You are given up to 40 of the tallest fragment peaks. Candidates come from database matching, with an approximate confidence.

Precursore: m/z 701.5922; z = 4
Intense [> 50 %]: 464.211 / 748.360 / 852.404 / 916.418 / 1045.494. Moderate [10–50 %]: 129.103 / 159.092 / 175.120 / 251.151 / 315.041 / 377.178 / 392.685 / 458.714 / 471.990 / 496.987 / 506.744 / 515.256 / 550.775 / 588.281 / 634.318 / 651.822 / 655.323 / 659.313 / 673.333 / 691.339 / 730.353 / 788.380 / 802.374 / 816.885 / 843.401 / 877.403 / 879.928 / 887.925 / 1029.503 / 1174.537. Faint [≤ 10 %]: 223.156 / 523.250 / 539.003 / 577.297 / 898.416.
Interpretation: HLFSSTENLAAGSWKEPAEGGGLSSDR (prob. 99%)
Intensity explained: 88%
Bond coverage: 19 of 26
Source protein: Rab11 family-interacting protein 1 (RAB11FIP1, Q6WKZ4)
Species: Homo sapiens
Observed mass: 2802.340 Da
Ions assigned: 175.120 [y1], 377.178 [y3], 464.211 [y4], 577.297 [y5], 634.318 [y6], 691.339 [y7], 748.360 [y8], 877.403 [y9], 1045.494 [y11], 523.250 [y11++], 1174.537 [y12], 651.822 [y13++], 788.380 [y15++], 816.885 [y16++], 852.404 [y17++], 887.925 [y18++], 251.151 [b2], 673.333 [b6], 802.374 [b7], 916.418 [b8], 458.714 [b8++], 1029.503 [b9], 515.256 [b9++], 550.775 [b10++], 879.928 [b16++], 730.353 [y8-H2O], 843.401 [y17-H2O++], 655.323 [b6-H2O], 392.685 [b7-H2O++], 898.416 [b8-H2O], 506.744 [b9-NH3++], 223.156 [a2], 159.092 [imm W]

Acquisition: Sample from Homo sapiens. Digestion protease: trypsin. MS2 fragmentation method: HCD.